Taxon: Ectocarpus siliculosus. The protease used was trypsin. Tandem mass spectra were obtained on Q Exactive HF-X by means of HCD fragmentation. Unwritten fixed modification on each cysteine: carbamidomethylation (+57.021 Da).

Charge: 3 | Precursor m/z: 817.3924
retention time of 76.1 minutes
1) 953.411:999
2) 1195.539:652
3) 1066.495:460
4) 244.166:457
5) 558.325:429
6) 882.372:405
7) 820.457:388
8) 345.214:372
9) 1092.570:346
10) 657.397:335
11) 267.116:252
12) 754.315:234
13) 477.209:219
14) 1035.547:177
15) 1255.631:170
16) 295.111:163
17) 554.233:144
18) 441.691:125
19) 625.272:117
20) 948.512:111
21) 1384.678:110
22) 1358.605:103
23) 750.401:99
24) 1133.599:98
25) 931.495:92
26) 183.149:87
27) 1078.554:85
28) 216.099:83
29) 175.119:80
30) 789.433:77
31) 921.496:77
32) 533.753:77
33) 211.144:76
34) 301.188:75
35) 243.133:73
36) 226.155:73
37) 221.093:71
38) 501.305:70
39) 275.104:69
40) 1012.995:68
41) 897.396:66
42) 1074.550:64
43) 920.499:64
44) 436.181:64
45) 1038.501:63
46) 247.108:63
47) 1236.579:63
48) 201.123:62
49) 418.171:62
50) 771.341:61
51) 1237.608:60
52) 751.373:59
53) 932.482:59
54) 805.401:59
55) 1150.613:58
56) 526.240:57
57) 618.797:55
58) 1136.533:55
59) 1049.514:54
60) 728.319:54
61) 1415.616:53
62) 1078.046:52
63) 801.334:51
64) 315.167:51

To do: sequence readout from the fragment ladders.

The 3+ precursor at m/z 817.3924 corresponds to a neutral mass of 2449.155 Da.

y ladder, read from the C-terminal end, beginning with water plus a proton (19.018):
y2 244.166: +225.148 = possibly K + P
y3 345.214: +101.048 = T
y? 501.305: +156.091 = possibly R, or G + V
y? 558.325: +57.020 = G
y? 657.397: +99.072 = V
y? 820.457: +163.060 = Y
y? 948.512: +128.055 = Q
y? 1035.547: +87.035 = S
y? 1092.570: +57.023 = G
y? 1255.631: +163.061 = Y
y? 1384.678: +129.047 = E
From the final y ion to the full peptide (MH+): 1065.48 = an open gap

b ladder from the N-terminus, baseline proton = 1.007:
b? 554.233: +553.226 = an open gap
b? 625.272: +71.039 = A
b? 754.315: +129.043 = E
b? 882.372: +128.057 = Q
b? 953.411: +71.039 = A
b? 1066.495: +113.084 = L/I
b? 1195.539: +129.044 = E
b? 1358.605: +163.066 = Y
b? 1415.616: +57.011 = G

Together the steps give [553.226]AEQALEYGSQYVG[156.091]T[225.148], with each open stretch written as its mass. L stands for leucine or isoleucine, which have the same mass.

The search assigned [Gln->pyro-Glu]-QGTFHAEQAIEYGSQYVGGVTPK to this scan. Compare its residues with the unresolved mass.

Gap 553.226 -> [Gln->pyro-Glu]-QGTFH (553.228)
Gap 156.091 -> GV (156.090)
Gap 225.148 -> PK (225.148)
Calculated mass 2449.155 Da; observed 2449.155 Da.

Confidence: very strong, 99%
What each peak is: int. VT (201.123), int. SQ (216.099), int. YG (221.093), y2-H2O+ (226.155), int. IE (243.133), y2+ (244.166), int. GGVT (315.167), y3+ (345.214), int. YGSQ (436.181), b8++ (441.691), b9++ (477.209), y5+ (501.305), a5+ (526.240), b10++ (533.753), b5+ (554.233), y6+ (558.325), b6+ (625.272), y7+ (657.397), b7+ (754.315), y8+ (820.457), b8+ (882.372), b16++ (897.396), y9-NH3+ (931.495), y9+ (948.512), b9+ (953.411), y10+ (1035.547), a10+ (1038.501), b10+ (1066.495), y11-H2O+ (1074.550), y11+ (1092.570), b11+ (1195.539), y12+ (1255.631), b12+ (1358.605), y13+ (1384.678), b13+ (1415.616)